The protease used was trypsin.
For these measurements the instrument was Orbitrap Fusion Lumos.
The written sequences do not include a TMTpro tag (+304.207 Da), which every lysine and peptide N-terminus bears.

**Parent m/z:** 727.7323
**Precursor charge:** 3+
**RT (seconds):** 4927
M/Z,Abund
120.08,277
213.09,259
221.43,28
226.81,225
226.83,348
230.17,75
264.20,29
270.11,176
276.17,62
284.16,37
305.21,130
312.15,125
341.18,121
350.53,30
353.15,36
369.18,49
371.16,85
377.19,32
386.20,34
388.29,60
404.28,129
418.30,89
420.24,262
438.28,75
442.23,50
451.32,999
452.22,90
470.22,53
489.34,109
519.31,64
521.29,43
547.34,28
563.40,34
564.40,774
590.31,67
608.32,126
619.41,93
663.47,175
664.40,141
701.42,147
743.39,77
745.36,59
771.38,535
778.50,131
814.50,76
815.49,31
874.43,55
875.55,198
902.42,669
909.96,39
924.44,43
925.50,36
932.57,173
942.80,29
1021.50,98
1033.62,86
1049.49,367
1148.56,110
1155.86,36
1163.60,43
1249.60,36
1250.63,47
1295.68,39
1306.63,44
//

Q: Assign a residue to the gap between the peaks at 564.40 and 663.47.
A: A gap of 99.07 fits valine (V), residue mass 99.07.

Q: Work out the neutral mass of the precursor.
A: Using (m/z − 1.00728) × 3, the mass is 2180.175 Da.

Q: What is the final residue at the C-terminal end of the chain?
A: Lysine, written K.

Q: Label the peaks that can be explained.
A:
- y1+ +K, 451.32
- y2+ +I, 564.40
- y3+ +V, 663.47
- y4+ +D, 778.50
- y5+ +P, 875.55
- y5++, 438.28
- y6+ +G, 932.57
- y7+ +T, 1033.62
- b1+ +N[Deamidated], 420.24
- b2+ +T, 521.29
- b3+ +S, 608.32
- b4+ +Y, 771.38
- b5+ +M, 902.42
- b6+ +F, 1049.49
- b7+ +V, 1148.56
- b8+ +T, 1249.60
- b9+ +G, 1306.63
- b3-H2O+, 590.31
- a4+, 743.39
- a5+, 874.43
- a6+, 1021.50
- PD internal, 213.09
- GPD internal, 270.11
- PDV internal, 312.15
- GPDV internal, 369.18
- TGPD internal, 371.16
- F immonium, 120.08
- tag ion, 305.21

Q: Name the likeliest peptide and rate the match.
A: N[Deamidated]TSYMFVTGPDVIK
How sure: 99%

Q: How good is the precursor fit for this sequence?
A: theoretical_mz=727.7301; error=+3.0 ppm.

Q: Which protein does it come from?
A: Propionyl-CoA carboxylase beta chain (pccB, Q6MGR4), residues 194 to 207.